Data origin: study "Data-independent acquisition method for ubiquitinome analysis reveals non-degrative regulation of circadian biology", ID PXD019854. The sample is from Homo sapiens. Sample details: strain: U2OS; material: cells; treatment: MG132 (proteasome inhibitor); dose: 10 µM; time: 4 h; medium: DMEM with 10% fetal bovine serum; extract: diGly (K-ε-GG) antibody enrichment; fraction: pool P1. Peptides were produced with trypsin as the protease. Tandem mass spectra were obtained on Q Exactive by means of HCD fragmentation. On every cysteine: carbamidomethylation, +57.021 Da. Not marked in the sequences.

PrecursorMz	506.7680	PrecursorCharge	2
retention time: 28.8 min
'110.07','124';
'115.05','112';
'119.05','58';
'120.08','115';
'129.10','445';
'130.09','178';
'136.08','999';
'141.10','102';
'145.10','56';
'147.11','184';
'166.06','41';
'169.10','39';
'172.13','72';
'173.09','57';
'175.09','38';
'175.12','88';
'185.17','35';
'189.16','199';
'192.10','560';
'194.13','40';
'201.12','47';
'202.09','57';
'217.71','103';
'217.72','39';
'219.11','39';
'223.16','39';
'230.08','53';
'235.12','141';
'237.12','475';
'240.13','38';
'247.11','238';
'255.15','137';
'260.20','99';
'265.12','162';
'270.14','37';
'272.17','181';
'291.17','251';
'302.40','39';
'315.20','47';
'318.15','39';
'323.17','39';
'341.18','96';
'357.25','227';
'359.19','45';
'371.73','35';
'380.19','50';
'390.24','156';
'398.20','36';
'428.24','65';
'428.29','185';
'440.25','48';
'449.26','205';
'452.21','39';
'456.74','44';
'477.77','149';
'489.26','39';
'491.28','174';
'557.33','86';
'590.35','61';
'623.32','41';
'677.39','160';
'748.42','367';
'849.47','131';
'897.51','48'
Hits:
- YTASVTVGSK - 0.99
Modified residues: none; Elemental formula: C44H73N11O16; Matched intensity: 51%; Bonds covered: 8 of 9; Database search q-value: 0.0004; Protein match: Rho-related GTP-binding protein RhoF (RHOF, Q9HBH0); Precursor neutral mass: 1011.521 Da
Peaks accounted for:
129.10  y(1)-18
130.09  y(1)-17
136.08  immonium Y
145.10  TA-28 internal
147.11  y(1)
173.09  TA internal
201.12  VT internal
237.12  a(2)
247.11  b(2)-18
265.12  b(2)
291.17  y(3)
318.15  b(3)-18
359.19  TASV internal
390.24  y(4)
491.28  y(5)
590.35  y(6)
677.39  y(7)
748.42  y(8)
849.47  y(9)